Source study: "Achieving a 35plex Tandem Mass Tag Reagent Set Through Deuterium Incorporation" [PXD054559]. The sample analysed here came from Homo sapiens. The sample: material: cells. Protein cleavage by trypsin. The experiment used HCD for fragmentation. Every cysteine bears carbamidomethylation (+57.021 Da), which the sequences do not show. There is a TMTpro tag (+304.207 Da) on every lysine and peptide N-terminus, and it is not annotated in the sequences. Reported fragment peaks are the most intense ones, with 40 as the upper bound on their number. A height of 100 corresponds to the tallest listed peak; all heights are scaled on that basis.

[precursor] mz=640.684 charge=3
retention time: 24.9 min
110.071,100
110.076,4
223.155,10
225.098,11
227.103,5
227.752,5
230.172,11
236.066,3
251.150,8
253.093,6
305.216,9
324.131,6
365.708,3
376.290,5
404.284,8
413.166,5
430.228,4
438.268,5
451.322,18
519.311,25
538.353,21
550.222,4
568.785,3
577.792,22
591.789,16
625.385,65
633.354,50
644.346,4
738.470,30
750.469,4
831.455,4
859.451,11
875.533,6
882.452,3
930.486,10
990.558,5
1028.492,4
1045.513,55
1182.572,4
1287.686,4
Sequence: VDNPEADHLSSK
How sure: 99%
Runners-up: none in contention
Modifications: only the fixed ones; Formula: C70[13C]14H136N18[15N]4O28; Calculated mass: 1919.0246 Da; Matched intensity: 89%; Bonds covered: 10 of 11; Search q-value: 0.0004; Precursor neutral mass: 1919.030 Da
Annotation:
110.071,100 imm. H
110.076,4 n/a
223.155,10 int HL-CO
225.098,11 int DH-CO
227.103,5 int PE
227.752,5 n/a
230.172,11 n/a
236.066,3 n/a
251.150,8 int HL
253.093,6 int DH
305.216,9 intact tag
324.131,6 int ADH
365.708,3 n/a
376.290,5 a1
404.284,8 b1
413.166,5 int PEAD
430.228,4 n/a
438.268,5 y5++
451.322,18 y1
519.311,25 b2
538.353,21 y2
550.222,4 n/a
568.785,3 n/a
577.792,22 n/a
591.789,16 b8++
625.385,65 y3
633.354,50 b3
644.346,4 y9++
738.470,30 y4
750.469,4 n/a
831.455,4 a5
859.451,11 b5
875.533,6 y5
882.452,3 n/a
930.486,10 b6
990.558,5 y6
1028.492,4 b7-NH3
1045.513,55 b7
1182.572,4 b8
1287.686,4 y9